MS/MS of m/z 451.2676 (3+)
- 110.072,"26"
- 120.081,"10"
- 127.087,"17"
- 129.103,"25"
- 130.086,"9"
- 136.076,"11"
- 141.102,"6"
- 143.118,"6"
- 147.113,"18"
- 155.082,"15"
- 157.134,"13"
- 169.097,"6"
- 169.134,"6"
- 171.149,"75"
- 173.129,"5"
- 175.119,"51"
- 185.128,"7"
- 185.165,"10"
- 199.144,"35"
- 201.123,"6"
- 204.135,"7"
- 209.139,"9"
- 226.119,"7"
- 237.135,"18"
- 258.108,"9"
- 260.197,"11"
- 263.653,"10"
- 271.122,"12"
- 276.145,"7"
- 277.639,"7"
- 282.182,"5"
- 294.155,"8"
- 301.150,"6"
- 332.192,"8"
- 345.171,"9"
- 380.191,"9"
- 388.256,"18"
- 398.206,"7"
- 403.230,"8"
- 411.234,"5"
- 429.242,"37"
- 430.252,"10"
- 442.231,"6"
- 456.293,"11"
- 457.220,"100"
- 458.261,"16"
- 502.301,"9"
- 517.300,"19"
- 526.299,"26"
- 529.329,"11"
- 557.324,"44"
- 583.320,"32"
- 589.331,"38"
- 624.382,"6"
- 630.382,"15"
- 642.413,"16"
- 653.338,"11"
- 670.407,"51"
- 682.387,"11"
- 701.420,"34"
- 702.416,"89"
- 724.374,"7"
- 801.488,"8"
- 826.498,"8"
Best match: [+57.0215]-MRIVLVGPPGAGK
Est. probability: 0.50
Alternative assignments: M[+57.0215]RIVLVGPPGAGK - 0.10; other - 0.40
Neutral mass: 1350.781 Da
Fragment ions, assuming the first:
- y1-H2O, 129.103
- y1-NH3, 130.086
- y1, 147.113
- y2, 204.135
- int. PGA, 226.119
- y6++, 263.653
- y4, 332.192
- b2, 345.171
- int. PPGAG, 380.191
- y5, 429.242
- b3, 458.261
- y6, 526.299
- a4, 529.329
- b4, 557.324
- y7, 583.320
- a5, 642.413
- b5, 670.407
- y8, 682.387
- b7, 826.498

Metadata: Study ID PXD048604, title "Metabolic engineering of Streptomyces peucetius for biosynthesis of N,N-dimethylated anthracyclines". Organism(s): Streptomyces peucetius subsp. caesius. Digestion of the proteins employed trypsin. MS/MS on Q Exactive HF, fragmentation by HCD.